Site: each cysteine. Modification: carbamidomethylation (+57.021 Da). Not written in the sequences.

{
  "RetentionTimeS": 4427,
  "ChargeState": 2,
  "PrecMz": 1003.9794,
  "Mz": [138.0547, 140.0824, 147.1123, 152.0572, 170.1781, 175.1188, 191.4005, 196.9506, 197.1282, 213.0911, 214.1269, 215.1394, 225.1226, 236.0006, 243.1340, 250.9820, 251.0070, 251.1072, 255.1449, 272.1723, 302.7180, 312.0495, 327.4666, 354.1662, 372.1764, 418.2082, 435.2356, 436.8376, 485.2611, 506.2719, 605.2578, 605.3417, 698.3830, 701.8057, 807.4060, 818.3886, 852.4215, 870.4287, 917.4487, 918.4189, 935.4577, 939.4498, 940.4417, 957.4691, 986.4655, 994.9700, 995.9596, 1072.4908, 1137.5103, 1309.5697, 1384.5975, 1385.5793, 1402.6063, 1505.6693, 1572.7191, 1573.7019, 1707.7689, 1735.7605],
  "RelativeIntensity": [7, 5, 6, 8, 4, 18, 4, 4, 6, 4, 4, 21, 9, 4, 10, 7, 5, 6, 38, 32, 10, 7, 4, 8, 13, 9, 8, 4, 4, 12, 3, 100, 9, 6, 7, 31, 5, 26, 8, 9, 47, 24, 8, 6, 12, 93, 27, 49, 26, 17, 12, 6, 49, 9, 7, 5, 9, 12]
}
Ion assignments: y(1) +R at 175.1188, y(2) +P at 272.1723, y(3) +Y at 435.2356, y(4) +A at 506.2719, y(5) +V at 605.3417, y(7) +SD at 807.4060, y(8) +Q at 935.4577, y(10) +SD at 1137.5103, y(12) +GD at 1309.5697, y(15) 2+ +IGR at 818.3886, y(17) 2+ +IE at 939.4498, b(2) +EI at 243.1340, b(3) +E at 372.1764, b(4) +I at 485.2611, b(6) +GR at 698.3830, b(8) +GD at 870.4287, b(9) +S at 957.4691, b(10) +D at 1072.4908, b(13) +QSD at 1402.6063, b(13) 2+ at 701.8057, b(15) +VA at 1572.7191, b(16) +Y at 1735.7605, y(2)-NH3 at 255.1449, y(3)-NH3 at 418.2082, y(8)-H2O at 917.4487, y(14)-NH3 at 1505.6693, b(2)-H2O at 225.1226, b(3)-H2O at 354.1662, b(8)-H2O at 852.4215, b(9)-NH3 at 940.4417, b(13)-H2O at 1384.5975, b(13)-NH3 at 1385.5793, a(2) at 215.1394, precursor-H2O 2+ at 994.9700
Best hit: EIEIGRGDSDQSDVAYPR - very strong
PTMs: none; Molecular formula: C83H131N25O33; Calculated monoisotopic mass: 2005.9341 Da; Precursor error: +5.0 ppm; Cleavages seen: 14 of 17; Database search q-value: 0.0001; Observed mass: 2005.944 Da; Residues whose order the peaks leave open: G5-R6, G7-D8, S12-D13

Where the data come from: Species listed for the study: Caenorhabditis elegans and Homo sapiens. Digestion of the proteins employed trypsin. Data were collected with HCD fragmentation on Q Exactive HF.